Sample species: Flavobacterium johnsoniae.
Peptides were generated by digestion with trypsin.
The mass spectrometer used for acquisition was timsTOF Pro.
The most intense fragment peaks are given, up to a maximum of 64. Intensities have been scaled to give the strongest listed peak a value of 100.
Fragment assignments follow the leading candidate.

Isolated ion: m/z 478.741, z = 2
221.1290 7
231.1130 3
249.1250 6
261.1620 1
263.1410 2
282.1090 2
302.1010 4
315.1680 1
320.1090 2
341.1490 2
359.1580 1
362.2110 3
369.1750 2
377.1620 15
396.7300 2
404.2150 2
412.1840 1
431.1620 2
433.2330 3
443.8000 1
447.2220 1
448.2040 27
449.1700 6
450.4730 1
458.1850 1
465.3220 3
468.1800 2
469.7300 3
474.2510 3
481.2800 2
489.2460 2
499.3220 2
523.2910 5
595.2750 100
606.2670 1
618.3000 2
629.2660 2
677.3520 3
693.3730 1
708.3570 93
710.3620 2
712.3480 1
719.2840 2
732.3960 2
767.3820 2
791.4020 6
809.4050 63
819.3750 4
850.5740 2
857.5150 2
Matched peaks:
- 221.1290: a2
- 231.1130: b2-H2O
- 249.1250: b2
- 261.1620: int. LF
- 302.1010: int. ADD
- 359.1580: y3-H2O
- 362.2110: b3
- 377.1620: y3
- 447.2220: int. LFAD
- 448.2040: y4
- 449.1700: int. FADD
- 469.7300: parent-H2O 2+
- 595.2750: y5
- 708.3570: y6
- 791.4020: y7-H2O
- 809.4050: y7
Plausible peptides:
1) FTLFADDK (confidence 99%)
PTMs: none; Elemental formula: C45H65N9O14; Backbone bonds with an ion: 5 of 7; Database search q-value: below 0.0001; Protein match: Putative auto-transporter adhesin, head GIN domain (SAMN05444388_103180, A0A1M5KRB3); Organism: Flavobacterium johnsoniae; Stretches of unproven order: D6-K8